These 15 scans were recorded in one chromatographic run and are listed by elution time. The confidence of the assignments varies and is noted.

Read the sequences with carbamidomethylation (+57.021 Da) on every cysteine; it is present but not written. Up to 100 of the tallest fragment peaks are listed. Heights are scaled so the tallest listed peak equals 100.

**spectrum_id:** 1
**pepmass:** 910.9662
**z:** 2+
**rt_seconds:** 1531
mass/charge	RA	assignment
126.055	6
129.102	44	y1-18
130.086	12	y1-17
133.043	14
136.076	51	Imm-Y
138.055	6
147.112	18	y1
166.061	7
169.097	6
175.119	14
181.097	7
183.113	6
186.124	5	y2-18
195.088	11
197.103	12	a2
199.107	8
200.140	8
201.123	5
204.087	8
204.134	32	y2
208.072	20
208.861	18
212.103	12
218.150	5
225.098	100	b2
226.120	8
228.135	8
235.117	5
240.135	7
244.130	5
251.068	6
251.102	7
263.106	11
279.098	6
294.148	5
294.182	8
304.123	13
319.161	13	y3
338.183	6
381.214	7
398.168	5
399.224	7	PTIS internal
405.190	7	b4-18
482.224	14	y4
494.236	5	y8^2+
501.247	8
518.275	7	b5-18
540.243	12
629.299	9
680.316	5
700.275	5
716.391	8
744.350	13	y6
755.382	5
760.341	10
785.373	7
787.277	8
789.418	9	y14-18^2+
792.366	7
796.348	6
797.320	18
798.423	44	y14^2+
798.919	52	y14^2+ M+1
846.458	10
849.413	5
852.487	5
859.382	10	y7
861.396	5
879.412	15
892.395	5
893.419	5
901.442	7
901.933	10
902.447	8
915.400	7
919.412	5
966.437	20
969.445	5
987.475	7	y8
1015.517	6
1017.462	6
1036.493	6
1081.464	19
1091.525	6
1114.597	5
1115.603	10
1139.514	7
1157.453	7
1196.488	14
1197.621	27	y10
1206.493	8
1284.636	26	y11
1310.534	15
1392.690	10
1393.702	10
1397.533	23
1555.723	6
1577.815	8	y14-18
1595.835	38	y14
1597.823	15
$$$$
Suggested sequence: SHPTISPIKDYVYDGK isolated at M+1
Probability: 99%
Mods: none
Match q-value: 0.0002

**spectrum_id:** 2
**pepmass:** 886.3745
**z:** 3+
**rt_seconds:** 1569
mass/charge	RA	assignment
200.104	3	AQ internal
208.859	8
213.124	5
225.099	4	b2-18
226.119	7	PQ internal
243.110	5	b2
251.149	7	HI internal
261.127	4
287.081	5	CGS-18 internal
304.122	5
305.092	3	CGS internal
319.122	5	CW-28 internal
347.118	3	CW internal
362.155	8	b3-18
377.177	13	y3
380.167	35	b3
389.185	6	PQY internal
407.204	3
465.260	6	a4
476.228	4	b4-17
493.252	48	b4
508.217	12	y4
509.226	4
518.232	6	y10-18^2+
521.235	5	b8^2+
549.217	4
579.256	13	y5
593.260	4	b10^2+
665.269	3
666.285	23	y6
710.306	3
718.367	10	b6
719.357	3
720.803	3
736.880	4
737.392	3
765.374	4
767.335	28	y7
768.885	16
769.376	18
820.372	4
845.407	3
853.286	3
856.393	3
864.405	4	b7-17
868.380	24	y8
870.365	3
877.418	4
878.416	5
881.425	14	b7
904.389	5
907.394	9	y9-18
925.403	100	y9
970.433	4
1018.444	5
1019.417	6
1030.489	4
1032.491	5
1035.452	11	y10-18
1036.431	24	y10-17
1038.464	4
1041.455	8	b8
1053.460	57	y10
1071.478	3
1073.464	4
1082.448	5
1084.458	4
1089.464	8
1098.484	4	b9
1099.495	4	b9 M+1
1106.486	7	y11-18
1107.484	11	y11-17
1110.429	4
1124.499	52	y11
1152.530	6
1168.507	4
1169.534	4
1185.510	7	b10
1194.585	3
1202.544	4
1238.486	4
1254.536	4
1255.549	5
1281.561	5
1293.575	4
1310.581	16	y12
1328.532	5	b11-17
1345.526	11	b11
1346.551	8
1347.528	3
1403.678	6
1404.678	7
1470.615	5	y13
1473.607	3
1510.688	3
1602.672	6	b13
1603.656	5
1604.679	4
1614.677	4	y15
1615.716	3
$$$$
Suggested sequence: NQHIPQYCGSCWAQGTTSAMSDR isolated at M+2
Probability: 99%
Mods: only the fixed ones
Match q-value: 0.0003

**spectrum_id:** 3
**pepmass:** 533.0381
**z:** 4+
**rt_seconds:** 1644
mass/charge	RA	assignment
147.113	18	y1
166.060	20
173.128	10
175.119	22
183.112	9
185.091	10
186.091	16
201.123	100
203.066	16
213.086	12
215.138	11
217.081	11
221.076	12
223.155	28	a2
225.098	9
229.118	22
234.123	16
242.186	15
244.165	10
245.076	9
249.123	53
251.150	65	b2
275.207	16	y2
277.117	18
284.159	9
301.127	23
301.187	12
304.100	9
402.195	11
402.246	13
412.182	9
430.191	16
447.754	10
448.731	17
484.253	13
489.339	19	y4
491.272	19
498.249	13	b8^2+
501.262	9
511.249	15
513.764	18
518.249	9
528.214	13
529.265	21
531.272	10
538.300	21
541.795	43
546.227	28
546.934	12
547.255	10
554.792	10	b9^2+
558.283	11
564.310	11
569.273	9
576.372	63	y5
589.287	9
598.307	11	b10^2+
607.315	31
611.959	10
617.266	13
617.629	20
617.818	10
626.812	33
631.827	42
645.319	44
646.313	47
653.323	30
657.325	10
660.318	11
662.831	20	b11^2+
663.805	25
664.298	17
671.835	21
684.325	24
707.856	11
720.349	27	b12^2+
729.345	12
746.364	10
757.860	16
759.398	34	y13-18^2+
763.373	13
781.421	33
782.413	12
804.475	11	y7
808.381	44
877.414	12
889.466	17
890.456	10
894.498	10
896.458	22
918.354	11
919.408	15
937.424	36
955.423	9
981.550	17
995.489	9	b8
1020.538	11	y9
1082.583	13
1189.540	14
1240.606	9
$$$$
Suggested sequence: IHVDKECLLSEDISTLKK isolated at M+1
Probability: 99%
Mods: only the fixed ones
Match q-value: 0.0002

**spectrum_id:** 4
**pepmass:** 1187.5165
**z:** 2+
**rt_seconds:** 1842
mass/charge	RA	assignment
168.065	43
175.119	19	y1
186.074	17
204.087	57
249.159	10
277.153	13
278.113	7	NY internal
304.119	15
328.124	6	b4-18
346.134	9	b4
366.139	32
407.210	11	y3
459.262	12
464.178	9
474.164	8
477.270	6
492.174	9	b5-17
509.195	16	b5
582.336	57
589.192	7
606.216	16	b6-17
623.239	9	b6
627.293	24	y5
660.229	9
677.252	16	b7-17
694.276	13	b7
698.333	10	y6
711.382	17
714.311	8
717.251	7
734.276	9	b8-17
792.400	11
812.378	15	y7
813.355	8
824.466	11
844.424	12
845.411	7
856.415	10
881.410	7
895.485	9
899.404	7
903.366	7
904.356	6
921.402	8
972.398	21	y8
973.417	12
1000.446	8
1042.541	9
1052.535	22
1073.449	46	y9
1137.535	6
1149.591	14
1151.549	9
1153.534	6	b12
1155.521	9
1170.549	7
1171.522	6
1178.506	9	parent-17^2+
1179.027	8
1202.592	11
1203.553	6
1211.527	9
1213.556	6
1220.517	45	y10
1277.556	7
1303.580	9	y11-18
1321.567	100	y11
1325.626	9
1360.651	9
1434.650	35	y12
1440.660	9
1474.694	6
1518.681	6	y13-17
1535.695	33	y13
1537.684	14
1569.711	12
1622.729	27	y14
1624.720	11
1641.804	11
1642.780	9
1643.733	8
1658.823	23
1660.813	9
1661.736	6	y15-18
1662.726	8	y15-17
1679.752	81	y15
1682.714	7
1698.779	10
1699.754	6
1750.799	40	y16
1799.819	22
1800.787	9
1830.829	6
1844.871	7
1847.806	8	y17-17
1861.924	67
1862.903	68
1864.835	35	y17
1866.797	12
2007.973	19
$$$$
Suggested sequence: SGSNYNAGSTITFTCNAGYTMR isolated at M+1
Probability: 99%
Mods: only the fixed ones
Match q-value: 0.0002

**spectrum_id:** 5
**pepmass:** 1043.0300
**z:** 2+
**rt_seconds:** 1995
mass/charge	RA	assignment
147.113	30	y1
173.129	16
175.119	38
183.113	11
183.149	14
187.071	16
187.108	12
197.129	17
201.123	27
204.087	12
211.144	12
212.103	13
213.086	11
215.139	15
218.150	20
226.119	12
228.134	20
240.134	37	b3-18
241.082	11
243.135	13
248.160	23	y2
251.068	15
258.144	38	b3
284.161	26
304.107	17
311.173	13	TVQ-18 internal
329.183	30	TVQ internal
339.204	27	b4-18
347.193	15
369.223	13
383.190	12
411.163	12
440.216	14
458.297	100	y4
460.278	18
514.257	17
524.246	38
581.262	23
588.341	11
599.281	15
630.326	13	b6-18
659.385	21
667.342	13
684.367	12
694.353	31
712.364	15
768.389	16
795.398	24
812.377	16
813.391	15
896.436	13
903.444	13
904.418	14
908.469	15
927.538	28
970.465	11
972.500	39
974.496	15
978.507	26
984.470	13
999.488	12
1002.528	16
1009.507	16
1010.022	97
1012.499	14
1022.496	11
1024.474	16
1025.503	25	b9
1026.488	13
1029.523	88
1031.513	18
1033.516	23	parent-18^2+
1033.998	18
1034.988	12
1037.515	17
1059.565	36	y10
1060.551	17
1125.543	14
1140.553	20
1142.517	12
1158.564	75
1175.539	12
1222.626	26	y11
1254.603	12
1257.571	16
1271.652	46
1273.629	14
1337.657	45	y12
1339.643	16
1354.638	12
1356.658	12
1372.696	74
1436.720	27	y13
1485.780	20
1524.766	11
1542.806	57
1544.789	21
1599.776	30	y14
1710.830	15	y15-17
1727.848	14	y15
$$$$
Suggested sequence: GVTVQYVDYGNSETLPITK isolated at M+1
Probability: 99%
Mods: none
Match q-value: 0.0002

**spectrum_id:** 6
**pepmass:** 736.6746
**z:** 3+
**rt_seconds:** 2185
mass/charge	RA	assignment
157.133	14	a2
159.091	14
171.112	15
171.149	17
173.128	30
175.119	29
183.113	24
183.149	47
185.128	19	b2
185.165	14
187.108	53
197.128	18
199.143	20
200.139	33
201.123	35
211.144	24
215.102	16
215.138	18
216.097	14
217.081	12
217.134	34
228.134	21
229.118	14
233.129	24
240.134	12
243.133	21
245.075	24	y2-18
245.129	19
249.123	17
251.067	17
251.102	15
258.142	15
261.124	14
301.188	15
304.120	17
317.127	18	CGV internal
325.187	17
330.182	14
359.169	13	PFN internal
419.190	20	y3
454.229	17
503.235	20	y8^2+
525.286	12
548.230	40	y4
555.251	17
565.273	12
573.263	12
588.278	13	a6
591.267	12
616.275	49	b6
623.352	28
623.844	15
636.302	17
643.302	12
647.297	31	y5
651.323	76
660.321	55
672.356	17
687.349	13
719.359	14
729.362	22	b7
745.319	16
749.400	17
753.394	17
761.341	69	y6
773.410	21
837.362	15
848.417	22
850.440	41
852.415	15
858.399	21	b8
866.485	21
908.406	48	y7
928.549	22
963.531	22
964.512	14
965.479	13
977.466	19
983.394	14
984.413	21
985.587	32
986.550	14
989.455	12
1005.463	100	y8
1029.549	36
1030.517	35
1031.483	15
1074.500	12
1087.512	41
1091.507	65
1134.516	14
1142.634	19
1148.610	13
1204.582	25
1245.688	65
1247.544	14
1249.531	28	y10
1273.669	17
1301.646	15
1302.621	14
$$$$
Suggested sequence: IADCGVIEVDEPFNVERED isolated at M+2
Probability: 99%
Mods: only the fixed ones
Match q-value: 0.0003

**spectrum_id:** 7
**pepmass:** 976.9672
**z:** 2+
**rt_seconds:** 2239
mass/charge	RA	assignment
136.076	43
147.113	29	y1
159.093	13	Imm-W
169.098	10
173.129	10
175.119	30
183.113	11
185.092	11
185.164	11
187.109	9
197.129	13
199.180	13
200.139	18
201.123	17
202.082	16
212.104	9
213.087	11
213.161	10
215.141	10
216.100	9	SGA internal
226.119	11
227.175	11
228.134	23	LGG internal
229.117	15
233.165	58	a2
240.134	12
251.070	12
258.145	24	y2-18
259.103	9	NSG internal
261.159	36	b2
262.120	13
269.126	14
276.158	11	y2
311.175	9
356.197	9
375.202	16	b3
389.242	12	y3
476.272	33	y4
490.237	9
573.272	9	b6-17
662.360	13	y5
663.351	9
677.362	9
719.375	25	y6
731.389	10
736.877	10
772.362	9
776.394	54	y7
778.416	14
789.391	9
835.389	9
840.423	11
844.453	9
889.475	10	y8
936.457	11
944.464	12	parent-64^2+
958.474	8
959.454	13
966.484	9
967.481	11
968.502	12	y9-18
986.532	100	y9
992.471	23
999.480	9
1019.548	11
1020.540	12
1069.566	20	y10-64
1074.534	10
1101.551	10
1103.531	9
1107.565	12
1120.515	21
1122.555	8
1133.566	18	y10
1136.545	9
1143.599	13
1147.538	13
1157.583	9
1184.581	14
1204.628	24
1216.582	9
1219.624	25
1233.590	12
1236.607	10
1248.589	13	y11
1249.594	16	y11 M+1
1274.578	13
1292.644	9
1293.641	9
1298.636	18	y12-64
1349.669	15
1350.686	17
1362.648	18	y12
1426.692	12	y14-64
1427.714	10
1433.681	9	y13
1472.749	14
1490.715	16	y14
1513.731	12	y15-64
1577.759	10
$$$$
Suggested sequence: LFNSGANDM(+15.99)PLGGWSLEK isolated at M+1
Probability: 99%
Mods: oxidation on M9
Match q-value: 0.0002

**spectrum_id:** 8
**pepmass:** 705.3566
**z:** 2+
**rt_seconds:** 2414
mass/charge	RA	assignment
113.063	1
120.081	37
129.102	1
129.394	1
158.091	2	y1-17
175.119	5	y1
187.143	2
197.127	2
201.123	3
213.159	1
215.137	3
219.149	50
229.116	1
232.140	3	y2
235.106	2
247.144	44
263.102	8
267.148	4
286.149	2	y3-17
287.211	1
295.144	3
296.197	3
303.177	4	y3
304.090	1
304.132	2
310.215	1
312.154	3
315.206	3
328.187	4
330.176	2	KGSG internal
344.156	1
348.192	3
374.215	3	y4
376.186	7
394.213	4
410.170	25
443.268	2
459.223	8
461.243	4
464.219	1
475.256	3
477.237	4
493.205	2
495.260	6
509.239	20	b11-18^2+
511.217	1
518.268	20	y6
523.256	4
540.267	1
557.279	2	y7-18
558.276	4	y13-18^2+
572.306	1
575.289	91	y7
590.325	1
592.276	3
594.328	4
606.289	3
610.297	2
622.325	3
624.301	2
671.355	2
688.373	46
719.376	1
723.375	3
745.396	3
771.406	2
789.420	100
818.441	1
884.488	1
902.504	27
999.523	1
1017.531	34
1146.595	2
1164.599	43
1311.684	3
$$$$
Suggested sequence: KM(+15.99)TQKGSGGSGAAGR isolated at M+1
Probability: 45%
Alternatives: another sequence or form (55%)

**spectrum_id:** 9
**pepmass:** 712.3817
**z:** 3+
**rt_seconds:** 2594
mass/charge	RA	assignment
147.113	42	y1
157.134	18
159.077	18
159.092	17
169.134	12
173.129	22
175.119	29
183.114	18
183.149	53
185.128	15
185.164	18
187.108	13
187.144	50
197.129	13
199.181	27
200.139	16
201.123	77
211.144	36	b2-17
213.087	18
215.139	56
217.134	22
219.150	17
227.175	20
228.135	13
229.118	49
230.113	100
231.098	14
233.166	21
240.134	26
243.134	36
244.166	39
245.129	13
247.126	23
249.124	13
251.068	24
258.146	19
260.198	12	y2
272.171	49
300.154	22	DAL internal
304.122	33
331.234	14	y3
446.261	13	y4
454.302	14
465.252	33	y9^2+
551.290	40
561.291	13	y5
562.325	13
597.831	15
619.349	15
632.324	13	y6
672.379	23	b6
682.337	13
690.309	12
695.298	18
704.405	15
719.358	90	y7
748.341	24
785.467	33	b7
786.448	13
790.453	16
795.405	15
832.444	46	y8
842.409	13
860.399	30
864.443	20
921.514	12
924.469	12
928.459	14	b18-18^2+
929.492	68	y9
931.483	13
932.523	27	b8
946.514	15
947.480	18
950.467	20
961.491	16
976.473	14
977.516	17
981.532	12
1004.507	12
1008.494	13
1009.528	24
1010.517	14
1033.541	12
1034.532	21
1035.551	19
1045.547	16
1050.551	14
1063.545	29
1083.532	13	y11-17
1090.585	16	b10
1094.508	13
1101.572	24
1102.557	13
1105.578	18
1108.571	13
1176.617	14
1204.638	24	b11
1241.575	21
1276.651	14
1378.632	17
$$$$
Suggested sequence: KVALEMLFTGNPISADDALK isolated at M+2
Probability: 99%
Mods: none
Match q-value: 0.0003

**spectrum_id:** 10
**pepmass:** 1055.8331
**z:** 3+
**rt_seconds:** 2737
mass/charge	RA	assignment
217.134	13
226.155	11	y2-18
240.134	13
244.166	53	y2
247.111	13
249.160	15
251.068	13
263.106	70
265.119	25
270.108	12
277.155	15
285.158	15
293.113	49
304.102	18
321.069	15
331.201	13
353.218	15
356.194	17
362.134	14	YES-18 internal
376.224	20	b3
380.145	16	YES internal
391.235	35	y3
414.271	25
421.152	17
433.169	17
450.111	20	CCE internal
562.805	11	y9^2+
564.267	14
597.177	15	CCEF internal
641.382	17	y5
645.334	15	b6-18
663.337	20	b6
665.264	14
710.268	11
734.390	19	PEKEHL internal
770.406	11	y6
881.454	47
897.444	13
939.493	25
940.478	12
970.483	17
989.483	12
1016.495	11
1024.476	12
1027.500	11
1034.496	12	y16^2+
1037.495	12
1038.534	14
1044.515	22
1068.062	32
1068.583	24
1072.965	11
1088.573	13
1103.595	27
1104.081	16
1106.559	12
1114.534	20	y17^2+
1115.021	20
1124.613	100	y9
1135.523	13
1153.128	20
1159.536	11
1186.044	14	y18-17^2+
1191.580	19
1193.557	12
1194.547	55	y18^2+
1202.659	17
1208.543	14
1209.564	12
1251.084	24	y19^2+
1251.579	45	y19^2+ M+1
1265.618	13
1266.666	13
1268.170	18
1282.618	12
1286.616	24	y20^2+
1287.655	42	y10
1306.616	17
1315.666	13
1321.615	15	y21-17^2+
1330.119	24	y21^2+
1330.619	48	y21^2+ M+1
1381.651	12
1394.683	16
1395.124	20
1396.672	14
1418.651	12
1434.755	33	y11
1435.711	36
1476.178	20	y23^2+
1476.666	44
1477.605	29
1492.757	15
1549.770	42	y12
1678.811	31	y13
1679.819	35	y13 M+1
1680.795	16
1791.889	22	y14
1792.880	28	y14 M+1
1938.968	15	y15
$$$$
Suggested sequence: VLYESAICCEFLEDFYPEKEHLFPK isolated at M+2
Probability: 99%
Mods: only the fixed ones
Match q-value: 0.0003

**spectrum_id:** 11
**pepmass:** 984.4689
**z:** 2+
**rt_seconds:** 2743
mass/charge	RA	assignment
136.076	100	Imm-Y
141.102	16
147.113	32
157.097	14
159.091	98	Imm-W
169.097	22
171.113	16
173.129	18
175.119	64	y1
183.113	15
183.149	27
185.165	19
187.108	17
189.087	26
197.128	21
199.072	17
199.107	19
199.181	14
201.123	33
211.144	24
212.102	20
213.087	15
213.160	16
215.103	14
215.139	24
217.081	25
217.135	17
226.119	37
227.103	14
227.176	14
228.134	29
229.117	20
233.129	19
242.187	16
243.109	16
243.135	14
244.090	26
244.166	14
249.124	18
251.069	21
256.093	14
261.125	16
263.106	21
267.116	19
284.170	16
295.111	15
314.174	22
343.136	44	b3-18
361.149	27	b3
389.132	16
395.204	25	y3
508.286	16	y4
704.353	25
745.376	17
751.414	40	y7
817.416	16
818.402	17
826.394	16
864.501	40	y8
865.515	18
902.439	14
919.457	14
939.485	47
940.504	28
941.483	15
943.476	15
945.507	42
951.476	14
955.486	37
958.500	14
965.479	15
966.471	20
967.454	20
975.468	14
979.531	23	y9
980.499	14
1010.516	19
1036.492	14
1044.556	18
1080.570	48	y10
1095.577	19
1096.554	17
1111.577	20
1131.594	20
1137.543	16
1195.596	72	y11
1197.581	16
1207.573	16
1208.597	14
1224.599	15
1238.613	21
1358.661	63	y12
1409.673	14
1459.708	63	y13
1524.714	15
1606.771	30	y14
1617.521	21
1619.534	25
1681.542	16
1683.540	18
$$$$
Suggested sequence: SSWFTYDTDLGSVIGYR isolated at M+1
Probability: 99%
Mods: none
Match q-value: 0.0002

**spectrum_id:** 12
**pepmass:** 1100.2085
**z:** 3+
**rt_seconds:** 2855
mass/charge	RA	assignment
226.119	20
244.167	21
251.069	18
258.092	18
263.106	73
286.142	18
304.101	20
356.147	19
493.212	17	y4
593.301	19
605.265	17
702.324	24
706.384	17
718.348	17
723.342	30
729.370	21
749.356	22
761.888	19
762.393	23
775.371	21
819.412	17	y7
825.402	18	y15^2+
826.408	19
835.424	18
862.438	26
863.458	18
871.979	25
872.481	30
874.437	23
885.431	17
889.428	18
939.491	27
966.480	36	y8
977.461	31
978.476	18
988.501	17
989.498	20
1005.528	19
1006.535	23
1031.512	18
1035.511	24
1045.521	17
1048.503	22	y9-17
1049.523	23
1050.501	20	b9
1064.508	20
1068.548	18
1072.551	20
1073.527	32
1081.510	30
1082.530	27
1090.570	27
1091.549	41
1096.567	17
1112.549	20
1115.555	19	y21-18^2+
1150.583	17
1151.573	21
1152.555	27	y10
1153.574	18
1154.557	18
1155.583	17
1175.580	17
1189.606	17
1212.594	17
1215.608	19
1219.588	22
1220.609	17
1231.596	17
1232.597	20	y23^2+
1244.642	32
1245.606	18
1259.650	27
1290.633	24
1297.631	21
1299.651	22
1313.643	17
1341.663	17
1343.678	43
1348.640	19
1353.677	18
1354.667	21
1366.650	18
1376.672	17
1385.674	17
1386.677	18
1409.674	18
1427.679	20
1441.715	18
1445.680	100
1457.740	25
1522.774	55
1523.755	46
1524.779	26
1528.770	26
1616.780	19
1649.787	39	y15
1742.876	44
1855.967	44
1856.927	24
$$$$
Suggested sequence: TEFQQVTSEISIGVEPGDEVSVFQVVGECK isolated at M+1
Probability: 45%
Alternatives: another sequence or form (55%)

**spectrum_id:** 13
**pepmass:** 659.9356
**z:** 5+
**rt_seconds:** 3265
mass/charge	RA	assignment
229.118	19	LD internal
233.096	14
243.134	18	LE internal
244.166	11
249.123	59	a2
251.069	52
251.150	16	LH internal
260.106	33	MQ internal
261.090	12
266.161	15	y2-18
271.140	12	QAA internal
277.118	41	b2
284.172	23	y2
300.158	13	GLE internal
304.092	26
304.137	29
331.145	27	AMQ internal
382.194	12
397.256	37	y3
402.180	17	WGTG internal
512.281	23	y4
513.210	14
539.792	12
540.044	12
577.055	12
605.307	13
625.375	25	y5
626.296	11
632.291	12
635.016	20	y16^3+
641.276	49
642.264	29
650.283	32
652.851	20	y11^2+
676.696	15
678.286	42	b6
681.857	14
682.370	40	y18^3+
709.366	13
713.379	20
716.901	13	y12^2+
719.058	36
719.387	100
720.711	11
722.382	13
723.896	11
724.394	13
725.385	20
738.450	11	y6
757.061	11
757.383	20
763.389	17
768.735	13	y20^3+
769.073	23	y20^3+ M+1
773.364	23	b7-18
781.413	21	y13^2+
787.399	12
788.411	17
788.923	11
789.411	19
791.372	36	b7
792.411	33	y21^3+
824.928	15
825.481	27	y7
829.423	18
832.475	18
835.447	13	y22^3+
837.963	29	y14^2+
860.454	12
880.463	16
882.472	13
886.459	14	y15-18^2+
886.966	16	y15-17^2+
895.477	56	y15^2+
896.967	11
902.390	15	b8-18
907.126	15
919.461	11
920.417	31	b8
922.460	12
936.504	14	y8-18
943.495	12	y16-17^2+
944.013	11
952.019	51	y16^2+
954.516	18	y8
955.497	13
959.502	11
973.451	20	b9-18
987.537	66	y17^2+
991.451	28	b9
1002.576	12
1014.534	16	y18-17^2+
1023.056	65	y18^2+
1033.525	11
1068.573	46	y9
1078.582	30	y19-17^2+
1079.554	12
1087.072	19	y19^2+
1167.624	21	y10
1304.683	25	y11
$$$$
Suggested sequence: FEWGTGLEAMQAALDLEKHVNESLLDLHK isolated at M+1
Probability: 98%
Mods: none
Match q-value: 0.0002

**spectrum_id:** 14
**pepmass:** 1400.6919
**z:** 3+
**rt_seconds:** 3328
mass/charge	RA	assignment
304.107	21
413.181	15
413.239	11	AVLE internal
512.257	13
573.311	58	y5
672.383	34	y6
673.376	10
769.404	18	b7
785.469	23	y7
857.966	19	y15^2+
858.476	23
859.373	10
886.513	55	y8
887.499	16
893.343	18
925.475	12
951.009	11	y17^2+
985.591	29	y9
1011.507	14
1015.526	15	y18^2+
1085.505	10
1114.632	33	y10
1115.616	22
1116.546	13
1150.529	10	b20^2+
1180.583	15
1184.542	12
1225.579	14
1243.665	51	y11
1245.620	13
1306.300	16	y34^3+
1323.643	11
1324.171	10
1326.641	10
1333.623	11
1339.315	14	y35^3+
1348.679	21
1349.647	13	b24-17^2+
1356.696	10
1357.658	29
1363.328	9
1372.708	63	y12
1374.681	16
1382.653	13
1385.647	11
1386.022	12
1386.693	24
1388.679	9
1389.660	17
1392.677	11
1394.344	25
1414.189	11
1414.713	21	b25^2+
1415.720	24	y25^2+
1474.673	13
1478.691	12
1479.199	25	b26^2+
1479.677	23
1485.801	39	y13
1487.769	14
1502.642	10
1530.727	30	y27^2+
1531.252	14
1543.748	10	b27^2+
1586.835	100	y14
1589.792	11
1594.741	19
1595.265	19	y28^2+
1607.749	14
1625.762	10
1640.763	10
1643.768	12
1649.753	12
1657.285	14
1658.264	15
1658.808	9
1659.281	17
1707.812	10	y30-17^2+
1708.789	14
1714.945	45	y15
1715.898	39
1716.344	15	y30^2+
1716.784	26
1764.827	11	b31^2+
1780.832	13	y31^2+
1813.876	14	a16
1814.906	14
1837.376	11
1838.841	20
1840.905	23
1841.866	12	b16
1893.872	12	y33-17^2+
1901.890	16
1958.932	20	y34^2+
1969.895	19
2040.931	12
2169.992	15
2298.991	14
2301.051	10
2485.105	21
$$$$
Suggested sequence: IAVLENELEETEN(+0.98)RAEEAEESVKTLEEEVTLVGNNLR
Probability: 50%
Alternatives: IAVLENELEETENRAEEAEESVKTLEEEVTLVGNNLR isolated at M+1 (30%); another sequence or form (20%)

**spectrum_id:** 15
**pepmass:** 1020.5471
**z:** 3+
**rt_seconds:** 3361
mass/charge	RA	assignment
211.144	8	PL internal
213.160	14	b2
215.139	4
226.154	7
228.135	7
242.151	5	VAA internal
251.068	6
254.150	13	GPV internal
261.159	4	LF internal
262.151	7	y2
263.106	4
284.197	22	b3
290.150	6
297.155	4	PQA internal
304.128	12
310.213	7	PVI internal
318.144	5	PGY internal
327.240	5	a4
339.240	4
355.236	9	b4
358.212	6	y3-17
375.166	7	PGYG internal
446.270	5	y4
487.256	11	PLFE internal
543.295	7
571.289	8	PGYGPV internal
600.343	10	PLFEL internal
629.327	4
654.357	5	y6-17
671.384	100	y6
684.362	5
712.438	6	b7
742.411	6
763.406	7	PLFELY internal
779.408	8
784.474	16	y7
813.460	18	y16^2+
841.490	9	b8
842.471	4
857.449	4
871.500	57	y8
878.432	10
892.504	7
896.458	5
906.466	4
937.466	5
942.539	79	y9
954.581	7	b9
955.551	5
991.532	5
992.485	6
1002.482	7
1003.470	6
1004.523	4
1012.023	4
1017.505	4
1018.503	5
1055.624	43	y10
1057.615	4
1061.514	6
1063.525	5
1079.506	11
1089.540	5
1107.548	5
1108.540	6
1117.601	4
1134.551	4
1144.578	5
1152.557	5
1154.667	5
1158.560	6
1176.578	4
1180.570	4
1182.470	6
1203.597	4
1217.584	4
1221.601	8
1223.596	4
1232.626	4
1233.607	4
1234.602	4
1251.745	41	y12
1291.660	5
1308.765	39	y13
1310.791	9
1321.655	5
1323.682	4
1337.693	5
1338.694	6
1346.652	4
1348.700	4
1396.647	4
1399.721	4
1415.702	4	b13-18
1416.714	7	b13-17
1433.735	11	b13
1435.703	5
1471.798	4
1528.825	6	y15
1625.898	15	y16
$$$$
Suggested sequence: LVAAPLFELYDNSPGYGPVIASLPQALSR isolated at M+1
Probability: 98%
Mods: none
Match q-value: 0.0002

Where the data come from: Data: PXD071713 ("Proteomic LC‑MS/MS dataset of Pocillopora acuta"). Derived from Pocillopora acuta. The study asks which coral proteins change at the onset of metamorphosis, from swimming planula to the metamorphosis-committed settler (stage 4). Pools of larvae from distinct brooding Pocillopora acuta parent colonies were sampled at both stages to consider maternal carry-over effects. Conditions of this sample: material: whole larvae (pool of 10); time: stage 4 settler. Proteins were digested with trypsin. For these measurements the instrument was Q Exactive HF and fragmentation was done by HCD.